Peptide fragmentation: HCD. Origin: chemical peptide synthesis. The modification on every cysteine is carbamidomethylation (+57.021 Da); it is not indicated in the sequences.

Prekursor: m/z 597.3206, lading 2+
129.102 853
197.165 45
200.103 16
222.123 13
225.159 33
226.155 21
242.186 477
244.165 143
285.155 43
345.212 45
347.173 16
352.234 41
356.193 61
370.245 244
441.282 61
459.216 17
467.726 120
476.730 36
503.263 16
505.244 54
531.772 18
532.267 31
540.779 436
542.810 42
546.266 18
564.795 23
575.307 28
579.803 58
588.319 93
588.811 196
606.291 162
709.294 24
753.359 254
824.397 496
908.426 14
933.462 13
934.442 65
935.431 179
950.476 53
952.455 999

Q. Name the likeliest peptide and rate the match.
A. LKQAFTCTPK
ID confidence: 99%
Not ruled out: -

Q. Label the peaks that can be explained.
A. 952.455: y8, 129.102: y1-H2O, 824.397: y7, 242.186: b2, 540.779: y9 2+, 753.359: y6, 370.245: b3, 588.811: precursor-NH3 2+, 935.431: y8-NH3, 606.291: y5, 244.165: y2, 467.726: y8-H2O 2+, 588.319: precursor-H2O 2+, 934.442: y8-H2O, 441.282: b4, 505.244: y4, 950.476: b8, 345.212: y3, 352.234: b3-H2O, 476.730: y8 2+, 225.159: b2-NH3, 532.267: y9-NH3 2+, 226.155: y2-H2O, 531.772: y9-H2O 2+, 347.173: internal QAF, 200.103: internal QA

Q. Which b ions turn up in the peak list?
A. b2, b3, b4 and b8.

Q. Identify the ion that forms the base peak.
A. Peak at m/z 952.455, assigned y8: the last 8 residues (QAFTCTPK), charge 1+.

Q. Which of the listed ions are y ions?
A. y2, y3, y4, y5, y6, y7, y8 and y9.